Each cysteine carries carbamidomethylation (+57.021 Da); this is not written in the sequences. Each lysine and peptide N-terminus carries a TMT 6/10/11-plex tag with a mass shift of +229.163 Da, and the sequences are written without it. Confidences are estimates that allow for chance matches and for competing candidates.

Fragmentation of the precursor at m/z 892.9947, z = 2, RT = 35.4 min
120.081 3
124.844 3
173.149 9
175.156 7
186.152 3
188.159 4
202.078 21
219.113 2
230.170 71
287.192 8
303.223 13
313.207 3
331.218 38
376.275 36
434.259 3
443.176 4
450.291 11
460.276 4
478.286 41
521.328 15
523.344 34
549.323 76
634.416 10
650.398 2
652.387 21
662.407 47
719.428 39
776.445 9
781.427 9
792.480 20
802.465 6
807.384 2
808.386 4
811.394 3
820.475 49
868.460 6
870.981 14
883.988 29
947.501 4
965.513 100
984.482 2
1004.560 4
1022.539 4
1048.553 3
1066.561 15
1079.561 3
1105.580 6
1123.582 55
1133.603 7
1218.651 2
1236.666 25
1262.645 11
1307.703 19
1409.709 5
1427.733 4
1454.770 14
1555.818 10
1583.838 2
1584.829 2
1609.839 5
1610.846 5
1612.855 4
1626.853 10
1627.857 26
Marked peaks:
376.275 y1 +K
523.344 y2 +F
652.387 y3 +E
781.427 y4 +E
868.460 y5 +S
965.513 y6 +P
1066.561 y7 +T
1123.582 y8 +G
1236.666 y9 +L
1307.703 y10 +A
1454.770 y11 +F
331.218 b1 +T
478.286 b2 +F
549.323 b3 +A
662.407 b4 +L
719.428 b5 +G
820.475 b6 +T
1004.560 b8 +PS
1133.603 b9 +E
1262.645 b10 +E
1409.709 b11 +F
947.501 y6-H2O
1048.553 y7-H2O
1105.580 y8-H2O
1218.651 y9-H2O
460.276 b2-H2O
802.465 b6-H2O
303.223 a1
450.291 a2
521.328 a3
634.416 a4
792.480 a6
883.988 precursor-H2O++
219.113 FA internal
443.176 PSEE internal
120.081 immonium F
230.170 intact tag
Top hit: TFALGTPSEEFK (near certain, 99%)
PTMs: only the fixed ones
Molecular formula: C77[13C]8H131N15[15N]2O24
Precursor error: -0.8 ppm
Intensity explained: 84%
Neutral mass: 1783.975 Da
Order taken from the database: none

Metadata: The sample under study is from Chryseobacterium sp. P567. Sample conditions: strain: WX1; material: cells; time: 24 h; medium: doxycycline degradation medium. Protein cleavage by trypsin. Which instrument and fragmentation? Orbitrap Exploris 480 and HCD.